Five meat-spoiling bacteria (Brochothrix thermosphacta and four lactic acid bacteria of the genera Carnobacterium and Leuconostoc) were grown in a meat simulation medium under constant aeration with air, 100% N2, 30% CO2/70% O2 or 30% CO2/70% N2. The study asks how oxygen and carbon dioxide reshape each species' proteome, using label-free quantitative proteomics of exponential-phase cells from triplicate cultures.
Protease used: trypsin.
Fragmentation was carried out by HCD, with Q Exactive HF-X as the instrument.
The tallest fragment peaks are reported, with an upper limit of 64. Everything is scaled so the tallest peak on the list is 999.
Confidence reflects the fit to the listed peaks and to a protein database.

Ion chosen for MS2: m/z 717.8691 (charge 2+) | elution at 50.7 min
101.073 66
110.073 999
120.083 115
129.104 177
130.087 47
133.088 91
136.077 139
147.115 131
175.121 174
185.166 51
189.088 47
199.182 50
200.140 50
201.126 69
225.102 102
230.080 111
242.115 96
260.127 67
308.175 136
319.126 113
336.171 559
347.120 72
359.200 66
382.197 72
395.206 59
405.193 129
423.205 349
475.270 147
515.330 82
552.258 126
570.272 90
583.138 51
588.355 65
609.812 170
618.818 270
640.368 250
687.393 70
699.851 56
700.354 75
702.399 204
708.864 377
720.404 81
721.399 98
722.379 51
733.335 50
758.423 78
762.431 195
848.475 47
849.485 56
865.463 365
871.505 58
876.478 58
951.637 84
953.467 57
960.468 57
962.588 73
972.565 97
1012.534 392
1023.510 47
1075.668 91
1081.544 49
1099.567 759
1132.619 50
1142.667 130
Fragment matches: 175.121 y1; 475.270 y5; 588.355 y6; 702.399 y7; 865.463 y8; 1012.534 y9; 1099.567 y10; 618.818 y11^2+; 336.171 b3; 423.205 b4; 570.272 b5; 733.335 b6; 960.468 b8; 609.812 y11-H2O^2+; 405.193 b4-H2O; 552.258 b5-H2O; 308.175 a3; 395.206 a4; 708.864 precursor-H2O^2+; 201.126 int LS; 225.102 int HS; 110.073 H immonium; 120.083 F immonium; 136.077 Y immonium
Best hit: (fo)-GIHSFYNLSAAAR
Assignment confidence: fairly confident
Calculated mass: 1433.7052 Da
Intensity explained: 64%
Cleavages seen: 8 of 12